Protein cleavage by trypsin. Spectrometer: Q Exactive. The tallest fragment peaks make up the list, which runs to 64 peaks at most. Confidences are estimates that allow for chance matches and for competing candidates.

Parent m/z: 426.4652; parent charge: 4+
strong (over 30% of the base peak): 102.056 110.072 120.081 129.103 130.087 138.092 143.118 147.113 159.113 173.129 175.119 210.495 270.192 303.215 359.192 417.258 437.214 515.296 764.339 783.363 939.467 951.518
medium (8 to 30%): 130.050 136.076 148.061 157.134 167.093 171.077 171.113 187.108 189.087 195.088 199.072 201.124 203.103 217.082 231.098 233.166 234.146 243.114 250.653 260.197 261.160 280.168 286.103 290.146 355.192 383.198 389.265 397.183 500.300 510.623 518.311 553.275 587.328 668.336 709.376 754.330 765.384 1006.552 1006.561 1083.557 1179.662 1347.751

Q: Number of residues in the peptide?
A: Number of residues: 15.

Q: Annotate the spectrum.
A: y1 = 147.113; y3 = 359.192; y5 = 553.275; y7 = 783.363; b2 = 270.192; b3 = 417.258; b4 = 518.311; y1-H2O = 129.103; y1-NH3 = 130.087; b4-H2O = 500.300; b4-H2O++ = 250.653; b5-H2O = 587.328; a3 = 389.265; immonium E = 102.056; immonium H = 110.072; immonium F = 120.081

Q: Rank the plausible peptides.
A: RLFTSESVTEGHPDK (99%)